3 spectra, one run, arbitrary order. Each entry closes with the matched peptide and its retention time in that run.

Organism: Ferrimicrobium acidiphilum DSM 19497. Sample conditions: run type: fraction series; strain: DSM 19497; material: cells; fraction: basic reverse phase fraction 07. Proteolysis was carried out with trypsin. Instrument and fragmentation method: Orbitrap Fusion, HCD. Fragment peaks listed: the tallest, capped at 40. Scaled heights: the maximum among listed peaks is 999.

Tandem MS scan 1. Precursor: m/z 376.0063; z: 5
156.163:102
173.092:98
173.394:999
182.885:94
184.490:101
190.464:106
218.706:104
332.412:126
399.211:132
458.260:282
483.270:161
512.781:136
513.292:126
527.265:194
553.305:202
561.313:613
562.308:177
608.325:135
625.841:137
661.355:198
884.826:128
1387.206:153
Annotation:
* 399.211 = y3
* 527.265 = y5
* 512.781 = y9^2
* 661.355 = y12^2
* 458.260 = b4
* 483.270 = b9^2
* 561.313 = b10^2
* 625.841 = b11^2
* 608.325 = y6-H2O
Proposed sequence: KLESPAQ(deam)PLRQ(deam)VGAHSR
Certainty: high
Elution time: 22.0 minutes

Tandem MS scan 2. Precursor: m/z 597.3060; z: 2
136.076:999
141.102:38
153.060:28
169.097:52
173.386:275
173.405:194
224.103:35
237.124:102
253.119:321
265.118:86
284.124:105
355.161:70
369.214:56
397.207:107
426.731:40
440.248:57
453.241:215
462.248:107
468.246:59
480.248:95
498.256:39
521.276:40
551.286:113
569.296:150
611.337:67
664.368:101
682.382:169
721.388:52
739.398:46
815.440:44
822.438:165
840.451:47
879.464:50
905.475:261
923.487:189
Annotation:
* 253.119 = y2
* 169.097 = b2
* 355.161 = b4
* 468.246 = b5
* 569.296 = b6
* 682.382 = b7
* 739.398 = b8
* 840.451 = b9
* 551.286 = b6-H2O
* 664.368 = b7-H2O
* 721.388 = b8-H2O
* 822.438 = b9-H2O
* 923.487 = b10-H2O
* 141.102 = a2
* 440.248 = a5
* 237.124 = internal TY-CO
* 265.118 = internal TY
* 284.124 = internal PAD
* 397.207 = internal PADI
* 498.256 = internal PADIT
* 611.337 = internal PADITI
* 136.076 = Imm-Y
Proposed sequence: APADITIGTTYA
Certainty: very high
Elution time: 33.6 minutes

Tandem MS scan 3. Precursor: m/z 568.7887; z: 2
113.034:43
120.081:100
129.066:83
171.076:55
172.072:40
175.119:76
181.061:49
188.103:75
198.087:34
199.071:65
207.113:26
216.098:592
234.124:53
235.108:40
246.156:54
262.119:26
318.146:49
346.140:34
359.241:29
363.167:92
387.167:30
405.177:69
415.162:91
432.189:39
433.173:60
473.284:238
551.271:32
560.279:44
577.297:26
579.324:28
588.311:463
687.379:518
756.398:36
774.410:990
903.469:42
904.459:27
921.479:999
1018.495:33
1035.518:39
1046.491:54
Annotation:
* 175.119 = y1
* 246.156 = y2
* 359.241 = y3
* 473.284 = y4
* 588.311 = y5
* 687.379 = y6
* 774.410 = y7
* 921.479 = y8
* 1035.518 = y9
* 216.098 = b2
* 363.167 = b3
* 756.398 = y7-H2O
* 903.469 = y8-H2O
* 904.459 = y8-NH3
* 1018.495 = y9-NH3
* 198.087 = b2-H2O
* 199.071 = b2-NH3
* 346.140 = b3-NH3
* 432.189 = b4-H2O
* 433.173 = b4-NH3
* 188.103 = a2
* 560.279 = precursor-NH3^2
* 207.113 = internal FS-CO
* 234.124 = internal NF-CO
* 235.108 = internal FS
* 262.119 = internal NF
* 120.081 = Imm-F
Proposed sequence: TNFSVDNLAR
Certainty: very high
Elution time: 28.0 minutes